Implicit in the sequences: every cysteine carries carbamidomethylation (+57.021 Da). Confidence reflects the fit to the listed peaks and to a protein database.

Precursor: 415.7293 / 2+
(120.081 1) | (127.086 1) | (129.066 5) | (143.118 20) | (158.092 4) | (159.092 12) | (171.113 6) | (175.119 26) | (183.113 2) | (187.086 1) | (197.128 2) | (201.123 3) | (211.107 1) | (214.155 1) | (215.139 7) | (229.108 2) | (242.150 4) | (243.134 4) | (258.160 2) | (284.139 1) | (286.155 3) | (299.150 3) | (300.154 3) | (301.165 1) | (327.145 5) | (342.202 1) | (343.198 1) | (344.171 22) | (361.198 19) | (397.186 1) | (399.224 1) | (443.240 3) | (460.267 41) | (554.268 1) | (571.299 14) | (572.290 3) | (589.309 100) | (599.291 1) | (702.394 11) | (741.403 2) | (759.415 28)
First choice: AGIEVWR
Estimated probability: 99%
Alternatives: none in contention
PTMs: none | Cleavages seen: 6 of 6 | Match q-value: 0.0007 | Residues whose order the peaks leave open: none
Peaks accounted for:
* 175.119 = y1 +R
* 361.198 = y2 +W
* 460.267 = y3 +V
* 589.309 = y4 +E
* 702.394 = y5 +I
* 759.415 = y6 +G
* 129.066 = b2 +AG
* 242.150 = b3 +I
* 158.092 = y1-NH3
* 344.171 = y2-NH3
* 443.240 = y3-NH3
* 571.299 = y4-H2O
* 286.155 = y4-H2O++
* 741.403 = y6-H2O
* 214.155 = a3
* 143.118 = int(GI-CO)
* 171.113 = int(GI)
* 215.139 = int(IE-CO)
* 243.134 = int(IE)
* 300.154 = int(GIE)
* 342.202 = int(IEV)
* 399.224 = int(GIEV)
* 159.092 = immonium W

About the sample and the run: The protein sample was treated with trypsin for digestion. What were the spectra measured on? Orbitrap Fusion.